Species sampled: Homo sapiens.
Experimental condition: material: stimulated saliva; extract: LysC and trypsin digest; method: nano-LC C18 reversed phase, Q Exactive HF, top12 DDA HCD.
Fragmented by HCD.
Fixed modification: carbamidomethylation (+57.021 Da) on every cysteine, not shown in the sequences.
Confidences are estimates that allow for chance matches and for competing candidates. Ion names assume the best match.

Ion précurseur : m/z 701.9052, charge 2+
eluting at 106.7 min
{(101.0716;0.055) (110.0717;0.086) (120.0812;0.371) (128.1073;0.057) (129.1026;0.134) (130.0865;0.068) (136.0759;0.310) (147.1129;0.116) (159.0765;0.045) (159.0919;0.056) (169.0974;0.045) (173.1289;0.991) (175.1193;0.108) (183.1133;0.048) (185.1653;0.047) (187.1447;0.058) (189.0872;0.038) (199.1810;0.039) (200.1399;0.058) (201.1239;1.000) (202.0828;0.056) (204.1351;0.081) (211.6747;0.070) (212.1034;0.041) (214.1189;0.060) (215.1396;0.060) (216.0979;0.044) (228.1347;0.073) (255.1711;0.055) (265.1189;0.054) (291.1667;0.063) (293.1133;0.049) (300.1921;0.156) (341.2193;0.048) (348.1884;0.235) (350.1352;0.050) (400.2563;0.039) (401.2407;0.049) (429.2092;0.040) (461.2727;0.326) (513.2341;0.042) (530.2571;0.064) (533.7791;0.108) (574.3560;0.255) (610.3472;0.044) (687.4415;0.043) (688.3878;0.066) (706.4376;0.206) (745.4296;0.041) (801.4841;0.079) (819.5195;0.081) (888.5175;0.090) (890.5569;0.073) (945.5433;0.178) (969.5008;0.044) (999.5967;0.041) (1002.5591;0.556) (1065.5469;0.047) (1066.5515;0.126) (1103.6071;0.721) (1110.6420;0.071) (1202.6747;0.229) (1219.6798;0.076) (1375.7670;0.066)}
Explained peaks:
m/z 147.1129: y1 +K
m/z 204.1351: y2 +G
m/z 291.1667: y3 +S
m/z 348.1884: y4 +G
m/z 461.2727: y5 +L
m/z 574.3560: y6 +I
m/z 687.4415: y7 +I
m/z 801.4841: y8 +N
m/z 888.5175: y9 +S
m/z 945.5433: y10 +G
m/z 1002.5591: y11 +G
m/z 1103.6071: y12 +T
m/z 1202.6747: y13 +V
m/z 201.1239: b2 +SI
m/z 300.1921: b3 +V
m/z 401.2407: b4 +T
m/z 129.1026: y1-H2O
m/z 130.0865: y1-NH3
m/z 183.1133: b2-H2O
m/z 173.1289: a2
m/z 159.0765: int. TG
m/z 200.1399: int. NI-CO
m/z 202.0828: int. SN
m/z 216.0979: int. TGG
m/z 228.1347: int. NI
m/z 341.2193: int. NII
Putative peptide: SIVTGGSNIILGSGK
Estimated probability: 90%
Alternatives: none in contention
Theoretical neutral mass: 1401.7827 Da; Error: +9.3 ppm; Source protein: Keratin, type II cytoskeletal 78 (KRT78, Q8N1N4); Taxon: Homo sapiens; Order not fixed by the main ion series: S1-I2
Further peaks fit a co-eluting peptide: VNNSSLIGVGYTQTLRPGVK (3+), giving b2 214.1189, y4 400.2563, y9 999.5967, y11 1219.6798, y13 1375.7670